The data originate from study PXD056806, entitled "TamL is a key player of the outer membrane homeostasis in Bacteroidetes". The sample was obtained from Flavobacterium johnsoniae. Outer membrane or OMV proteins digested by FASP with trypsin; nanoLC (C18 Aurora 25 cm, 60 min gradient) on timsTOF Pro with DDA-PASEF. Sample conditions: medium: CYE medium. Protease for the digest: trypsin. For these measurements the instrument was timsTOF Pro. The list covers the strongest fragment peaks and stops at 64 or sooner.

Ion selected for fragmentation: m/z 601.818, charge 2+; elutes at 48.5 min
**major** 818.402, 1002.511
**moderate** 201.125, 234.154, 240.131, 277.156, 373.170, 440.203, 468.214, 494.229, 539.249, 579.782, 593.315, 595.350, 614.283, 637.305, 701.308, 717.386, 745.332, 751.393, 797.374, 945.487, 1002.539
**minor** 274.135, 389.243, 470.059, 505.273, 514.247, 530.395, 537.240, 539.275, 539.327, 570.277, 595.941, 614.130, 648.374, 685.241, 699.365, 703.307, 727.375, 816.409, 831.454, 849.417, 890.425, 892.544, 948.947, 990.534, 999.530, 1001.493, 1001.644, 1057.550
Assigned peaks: 389.243 is y3+; 717.386 is y6+; 945.487 is y8+; 1002.511 is y9+; 201.125 is b2+; 373.170 is b4+; 699.365 is y6-H2O+; 240.131 is b3-H2O+; 797.374 is b8-NH3+
Ranked matches:
* TVGDLNDVIEK (99%)
Chemical formula: C51H87N13O20
Monoisotopic mass: 1201.6190 Da
Bond coverage: 5 of 10
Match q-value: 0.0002
Organism: Flavobacterium johnsoniae
Order not fixed by the main ion series: T1-V2, N6-V8, I9-K11